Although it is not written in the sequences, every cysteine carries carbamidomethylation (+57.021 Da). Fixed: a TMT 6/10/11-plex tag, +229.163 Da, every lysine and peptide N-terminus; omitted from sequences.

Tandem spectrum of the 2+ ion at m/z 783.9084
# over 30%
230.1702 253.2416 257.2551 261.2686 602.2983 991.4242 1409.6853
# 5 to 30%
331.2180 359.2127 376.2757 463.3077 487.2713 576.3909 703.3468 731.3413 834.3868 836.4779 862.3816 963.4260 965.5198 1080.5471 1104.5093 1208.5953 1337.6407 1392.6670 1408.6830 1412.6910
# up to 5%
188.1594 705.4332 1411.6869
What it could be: {"ENMEEEISK": "medium", "ENEMEEISK": "very low"}
Precursor neutral mass: 1565.802 Da
Interpreted peaks, taking the likeliest candidate: [(376.2757, "y1"), (463.3077, "y2"), (576.3909, "y3"), (705.4332, "y4"), (1208.5953, "y8"), (359.2127, "b1"), (862.3816, "b5"), (991.4242, "b6"), (1104.5093, "b7"), (331.2180, "a1"), (834.3868, "a5"), (963.4260, "a6"), (230.1702, "cleaved tag")]

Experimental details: Source organism: Mytilus galloprovincialis. The sample: run type: fraction series; material: gills; mixed conditions: control, solvent control (acetone) and TDCPP 10 µg/L at 7 and 28 days; extract: high pH reversed-phase peptide fraction; fraction: fraction 1. The peptides result from digestion with trypsin. The instrument was LTQ Orbitrap Elite.